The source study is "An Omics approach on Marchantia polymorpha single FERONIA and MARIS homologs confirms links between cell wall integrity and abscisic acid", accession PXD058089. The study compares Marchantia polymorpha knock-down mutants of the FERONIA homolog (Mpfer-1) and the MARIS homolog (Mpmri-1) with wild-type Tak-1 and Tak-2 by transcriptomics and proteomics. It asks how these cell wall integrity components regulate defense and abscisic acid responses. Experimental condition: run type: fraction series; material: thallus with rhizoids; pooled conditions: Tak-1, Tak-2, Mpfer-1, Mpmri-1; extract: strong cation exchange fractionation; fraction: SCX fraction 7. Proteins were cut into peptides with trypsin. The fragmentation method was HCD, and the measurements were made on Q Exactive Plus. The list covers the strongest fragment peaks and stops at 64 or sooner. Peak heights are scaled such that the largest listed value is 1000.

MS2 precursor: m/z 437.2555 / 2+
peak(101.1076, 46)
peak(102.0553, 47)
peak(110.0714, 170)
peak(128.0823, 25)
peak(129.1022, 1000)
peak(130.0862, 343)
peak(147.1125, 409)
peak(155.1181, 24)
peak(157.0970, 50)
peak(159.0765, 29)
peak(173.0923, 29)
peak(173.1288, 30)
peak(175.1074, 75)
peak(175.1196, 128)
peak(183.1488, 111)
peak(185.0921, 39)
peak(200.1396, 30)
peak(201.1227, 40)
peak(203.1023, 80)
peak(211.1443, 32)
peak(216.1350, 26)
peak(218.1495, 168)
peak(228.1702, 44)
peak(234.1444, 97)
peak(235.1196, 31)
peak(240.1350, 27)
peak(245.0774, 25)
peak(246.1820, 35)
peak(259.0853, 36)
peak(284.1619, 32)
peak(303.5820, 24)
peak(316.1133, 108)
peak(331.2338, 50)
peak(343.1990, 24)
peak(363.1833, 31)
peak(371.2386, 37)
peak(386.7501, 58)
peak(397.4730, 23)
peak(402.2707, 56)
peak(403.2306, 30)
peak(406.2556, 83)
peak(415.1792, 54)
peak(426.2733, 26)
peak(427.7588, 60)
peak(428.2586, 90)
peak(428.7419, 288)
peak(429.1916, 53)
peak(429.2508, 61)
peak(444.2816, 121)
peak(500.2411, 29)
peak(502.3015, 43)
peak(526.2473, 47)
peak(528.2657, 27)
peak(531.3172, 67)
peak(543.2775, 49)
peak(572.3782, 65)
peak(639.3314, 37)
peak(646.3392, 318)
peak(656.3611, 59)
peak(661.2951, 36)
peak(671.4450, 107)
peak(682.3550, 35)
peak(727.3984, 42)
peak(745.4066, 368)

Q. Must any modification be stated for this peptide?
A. No, nothing to report.

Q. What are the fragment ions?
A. y1 147.1125 | y2 218.1495 | y3 331.2338 | y4 402.2707 | y5 531.3172 | y6 646.3392 | y7 745.4066 | b2 228.1702 | b3 343.1990 | b5 543.2775 | b6 656.3611 | b7 727.3984 | y1-H2O 129.1022 | y1-NH3 130.0862 | y2-H2O 200.1396 | y2-NH3 201.1227 | b2-NH3 211.1443 | b5-NH3 526.2473 | b6-NH3 639.3314 | a1 101.1076 | parent-NH3++ 428.7419 | int DE 245.0774 | int DEA 316.1133 | int VDEA 415.1792 | immonium E 102.0553

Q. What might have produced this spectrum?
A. KVDEALAK
Confidence in the match: 0.99
Not ruled out: nothing close

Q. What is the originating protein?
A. Nop domain-containing protein (AXG93_3102s1320, A0A176WAA2), residues 106 to 113.